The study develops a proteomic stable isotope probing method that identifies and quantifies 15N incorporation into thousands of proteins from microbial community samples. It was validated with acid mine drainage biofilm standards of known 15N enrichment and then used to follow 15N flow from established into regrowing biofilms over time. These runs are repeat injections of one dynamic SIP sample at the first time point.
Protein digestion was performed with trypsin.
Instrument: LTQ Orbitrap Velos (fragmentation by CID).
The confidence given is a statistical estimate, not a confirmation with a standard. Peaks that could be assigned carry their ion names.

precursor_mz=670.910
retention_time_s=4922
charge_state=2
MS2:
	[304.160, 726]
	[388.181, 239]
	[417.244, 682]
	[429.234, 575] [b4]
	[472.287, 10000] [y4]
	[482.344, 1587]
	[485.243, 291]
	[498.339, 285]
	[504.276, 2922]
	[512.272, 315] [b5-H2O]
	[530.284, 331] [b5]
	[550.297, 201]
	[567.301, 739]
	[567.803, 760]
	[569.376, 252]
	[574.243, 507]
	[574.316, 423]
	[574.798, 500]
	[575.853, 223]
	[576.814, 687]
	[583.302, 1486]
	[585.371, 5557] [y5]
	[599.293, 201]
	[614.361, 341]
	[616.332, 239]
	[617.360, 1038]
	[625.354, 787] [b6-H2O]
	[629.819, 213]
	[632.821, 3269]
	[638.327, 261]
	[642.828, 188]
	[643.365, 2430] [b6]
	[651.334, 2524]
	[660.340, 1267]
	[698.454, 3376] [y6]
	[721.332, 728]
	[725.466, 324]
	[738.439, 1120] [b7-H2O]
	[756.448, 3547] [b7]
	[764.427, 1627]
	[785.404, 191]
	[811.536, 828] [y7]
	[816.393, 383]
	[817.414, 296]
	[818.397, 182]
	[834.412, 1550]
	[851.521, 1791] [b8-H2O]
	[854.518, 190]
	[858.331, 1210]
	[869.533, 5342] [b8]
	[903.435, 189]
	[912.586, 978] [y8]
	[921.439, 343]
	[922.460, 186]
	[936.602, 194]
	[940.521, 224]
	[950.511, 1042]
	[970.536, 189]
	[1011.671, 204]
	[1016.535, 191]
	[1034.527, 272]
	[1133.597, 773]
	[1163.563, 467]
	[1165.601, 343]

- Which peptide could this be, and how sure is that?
  LSEVTLLIPVTR (high, 99%)

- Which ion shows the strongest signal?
  Peak at m/z 472.287, assigned y4: the last 4 residues (PVTR), charge 1+.

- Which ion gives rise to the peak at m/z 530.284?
  The signal at m/z 530.284 corresponds to b5, namely the first 5 residues (LSEVT), charge 1+.